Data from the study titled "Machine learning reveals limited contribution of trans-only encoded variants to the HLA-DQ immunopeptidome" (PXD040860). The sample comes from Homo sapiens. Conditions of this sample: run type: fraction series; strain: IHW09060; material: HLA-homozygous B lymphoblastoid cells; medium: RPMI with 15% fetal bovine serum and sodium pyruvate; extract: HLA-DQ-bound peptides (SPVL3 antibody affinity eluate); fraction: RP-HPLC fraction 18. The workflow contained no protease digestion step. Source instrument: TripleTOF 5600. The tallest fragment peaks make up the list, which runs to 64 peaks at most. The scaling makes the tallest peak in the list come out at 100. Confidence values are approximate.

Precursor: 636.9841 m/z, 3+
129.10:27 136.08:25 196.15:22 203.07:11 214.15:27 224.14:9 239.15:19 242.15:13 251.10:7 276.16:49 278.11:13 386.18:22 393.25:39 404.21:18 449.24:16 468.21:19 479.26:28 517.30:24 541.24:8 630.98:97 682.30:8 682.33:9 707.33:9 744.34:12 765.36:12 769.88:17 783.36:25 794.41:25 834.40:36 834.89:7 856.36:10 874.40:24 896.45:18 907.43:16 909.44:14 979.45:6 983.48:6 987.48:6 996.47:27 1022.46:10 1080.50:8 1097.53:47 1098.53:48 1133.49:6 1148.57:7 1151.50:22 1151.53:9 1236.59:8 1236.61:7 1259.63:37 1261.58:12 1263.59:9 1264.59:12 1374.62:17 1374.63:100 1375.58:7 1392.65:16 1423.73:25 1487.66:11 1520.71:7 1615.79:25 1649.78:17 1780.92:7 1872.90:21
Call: QLEDGRTLSDYNIQKE (prob. 99%)
Theoretical neutral mass: 1907.9225 Da
Error: +4.2 ppm
Matched intensity: 60%
Cleavages seen: 9 of 15
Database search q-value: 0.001
Measured neutral mass: 1907.930 Da
Residues whose order the peaks leave open: Q1-L2, G5-L8, Y11-N12, K15-E16
Peak annotations: 1374.63 b12-H2O; 630.98 parent-H2O 3+; 276.16 y2; 1098.53 b10-NH3; 1097.53 b10-H2O; 834.40 y14 2+; 996.47 y8; 214.15 a2; 794.41 y6; 136.08 Imm-Y; 1423.73 y12; 783.36 b7-NH3; 1615.79 b14-H2O; 517.30 y4; 468.21 b4-H2O; 896.45 b8-NH3; 404.21 y3; 1649.78 y14-H2O; 769.88 y13 2+; 1392.65 b12; 909.44 y7; 242.15 b2; 278.11 int(YN); 1261.58 b11-NH3; 203.07 int(SD); 224.14 b2-H2O; 979.45 y8-NH3; 983.48 b9-NH3